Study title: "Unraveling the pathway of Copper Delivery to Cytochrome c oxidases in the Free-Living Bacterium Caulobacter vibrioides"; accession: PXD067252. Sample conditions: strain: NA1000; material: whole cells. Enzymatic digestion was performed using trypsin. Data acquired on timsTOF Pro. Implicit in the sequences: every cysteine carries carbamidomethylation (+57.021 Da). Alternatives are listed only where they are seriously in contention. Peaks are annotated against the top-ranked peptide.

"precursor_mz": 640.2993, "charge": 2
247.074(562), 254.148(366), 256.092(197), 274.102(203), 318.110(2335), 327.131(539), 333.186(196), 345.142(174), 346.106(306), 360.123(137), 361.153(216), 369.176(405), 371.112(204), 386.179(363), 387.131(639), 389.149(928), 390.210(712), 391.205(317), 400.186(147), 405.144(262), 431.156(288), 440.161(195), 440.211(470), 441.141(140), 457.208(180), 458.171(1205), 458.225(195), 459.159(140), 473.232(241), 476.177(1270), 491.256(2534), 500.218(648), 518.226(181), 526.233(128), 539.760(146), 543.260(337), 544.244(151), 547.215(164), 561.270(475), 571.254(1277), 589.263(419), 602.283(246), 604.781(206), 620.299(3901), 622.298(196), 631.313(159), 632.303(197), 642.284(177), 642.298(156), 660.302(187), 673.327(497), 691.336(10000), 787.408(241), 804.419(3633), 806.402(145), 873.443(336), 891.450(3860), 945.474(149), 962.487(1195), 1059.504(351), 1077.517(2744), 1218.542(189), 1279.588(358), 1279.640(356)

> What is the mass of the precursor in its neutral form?
1278.584 Da, the result of (m/z minus 1.00728) times 2.

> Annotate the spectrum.
247.074 -> internal-MD, 256.092 -> internal-DAS-H2O, 274.102 -> internal-DAS, 318.110 -> b3, 333.186 -> y3, 361.153 -> a4, 389.149 -> b4, 390.210 -> y4, 405.144 -> internal-MDAS, 458.171 -> b5-H2O, 473.232 -> y10-NH3(2+), 476.177 -> b5, 491.256 -> y5, 561.270 -> a6, 571.254 -> b6-H2O, 589.263 -> b6, 602.283 -> y6-H2O, 604.781 -> y12(2+), 620.299 -> y6, 632.303 -> a7, 660.302 -> b7, 673.327 -> y7-H2O, 691.336 -> y7, 804.419 -> y8, 873.443 -> y9-H2O, 891.450 -> y9, 962.487 -> y10, 1059.504 -> y11-H2O, 1077.517 -> y11, 1279.588 -> prec

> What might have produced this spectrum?
  AMDASIAETGSAR, 0.99

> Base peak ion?
The annotation at m/z 691.336 is y7, which stands for the last 7 residues (AETGSAR), charge 1+.

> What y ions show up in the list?
y3, y4, y5, y6, y7, y8, y9, y10, y11 and y12.

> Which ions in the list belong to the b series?
b3, b4, b5, b6 and b7.